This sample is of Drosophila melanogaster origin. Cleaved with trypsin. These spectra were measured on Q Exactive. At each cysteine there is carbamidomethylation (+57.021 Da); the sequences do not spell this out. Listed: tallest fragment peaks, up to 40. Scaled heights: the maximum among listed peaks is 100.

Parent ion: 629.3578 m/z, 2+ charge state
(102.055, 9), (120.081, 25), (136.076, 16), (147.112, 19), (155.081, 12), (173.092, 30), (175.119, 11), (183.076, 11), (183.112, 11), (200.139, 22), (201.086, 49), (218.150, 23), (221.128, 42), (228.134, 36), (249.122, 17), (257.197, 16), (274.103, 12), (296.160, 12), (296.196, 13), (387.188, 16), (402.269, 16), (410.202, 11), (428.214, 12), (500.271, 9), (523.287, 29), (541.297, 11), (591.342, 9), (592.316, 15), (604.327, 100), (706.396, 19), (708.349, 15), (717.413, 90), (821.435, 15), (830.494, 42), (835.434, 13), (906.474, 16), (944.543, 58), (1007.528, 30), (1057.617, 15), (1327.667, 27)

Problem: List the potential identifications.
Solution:
* EALNLISDAIAK - 99%

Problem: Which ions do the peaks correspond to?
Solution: y1 147.112, y2 218.150, y4 402.269, y6 604.327, y7 717.413, y8 830.494, y9 944.543, y10 1057.617, b2 201.086, b4 428.214, b5 541.297, y2-H2O 200.139, y5-NH3 500.271, b2-H2O 183.076, b3-H2O 296.160, b4-H2O 410.202, b5-H2O 523.287, a1 102.055, a2 173.092, int. LN 228.134, int. SDA 274.103, int. ISDA 387.188

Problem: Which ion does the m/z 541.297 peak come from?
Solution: Peak m/z 541.297 -> b5: the first 5 residues (EALNL), charge 1+.

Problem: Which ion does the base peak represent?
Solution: m/z 604.327 is assigned as y6, that is, the last 6 residues (SDAIAK), charge 1+.

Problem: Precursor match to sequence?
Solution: m/z (calc) = 629.3561; error = +2.7 ppm.